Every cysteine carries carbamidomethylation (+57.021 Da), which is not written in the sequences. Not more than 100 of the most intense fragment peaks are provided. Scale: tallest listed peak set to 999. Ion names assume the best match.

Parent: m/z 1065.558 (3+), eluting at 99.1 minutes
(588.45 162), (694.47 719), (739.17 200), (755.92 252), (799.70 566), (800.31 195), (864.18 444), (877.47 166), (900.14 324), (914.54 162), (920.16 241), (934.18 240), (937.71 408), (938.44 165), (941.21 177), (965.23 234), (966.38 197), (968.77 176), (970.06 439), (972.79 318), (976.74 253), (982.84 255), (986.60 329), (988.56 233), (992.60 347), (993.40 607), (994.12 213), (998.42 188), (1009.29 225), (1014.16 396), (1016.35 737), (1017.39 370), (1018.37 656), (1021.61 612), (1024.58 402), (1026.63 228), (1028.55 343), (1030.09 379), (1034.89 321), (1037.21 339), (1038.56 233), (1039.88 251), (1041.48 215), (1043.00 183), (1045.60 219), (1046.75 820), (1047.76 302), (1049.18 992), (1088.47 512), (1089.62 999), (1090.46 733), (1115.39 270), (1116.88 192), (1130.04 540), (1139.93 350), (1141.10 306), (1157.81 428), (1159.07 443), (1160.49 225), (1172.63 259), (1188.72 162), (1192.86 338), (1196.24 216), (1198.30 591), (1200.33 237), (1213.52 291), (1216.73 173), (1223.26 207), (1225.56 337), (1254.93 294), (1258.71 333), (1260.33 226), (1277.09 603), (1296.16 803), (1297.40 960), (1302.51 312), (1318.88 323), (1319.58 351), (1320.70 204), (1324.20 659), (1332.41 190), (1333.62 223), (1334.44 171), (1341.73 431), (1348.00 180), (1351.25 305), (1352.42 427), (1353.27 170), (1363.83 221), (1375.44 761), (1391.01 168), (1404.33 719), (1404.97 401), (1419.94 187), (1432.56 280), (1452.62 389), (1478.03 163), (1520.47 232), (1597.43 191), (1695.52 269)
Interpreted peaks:
- 992.60: y8
- 799.70: y14²⁺
- 864.18: y15²⁺ +E
- 937.71: y16²⁺ +F
- 1089.62: y19²⁺ +GSC
- 1139.93: y20²⁺ +T
- 1318.88: y23²⁺ +EDL
- 1375.44: y24²⁺ +I
- 1160.49: b11
- 1348.00: b24²⁺
- 1404.33: b25²⁺ +L
- 1452.62: b26²⁺ +P
- 988.56: a9
- 1016.35: b18²⁺ or b9
Assignment: AFLLIEDLTGSCFEPLPQGLLLHELPDR isolated at M+1 - 90%
PTMs: only the fixed ones
Chemical formula: C146H229N35O43S
Intensity explained: 19%
Precursor neutral mass: 3193.652 Da (M+1 peak)

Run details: Proteolysis was carried out with trypsin. Tandem mass spectra were obtained by CID. The fragment scans are low resolution (about ±0.5 m/z).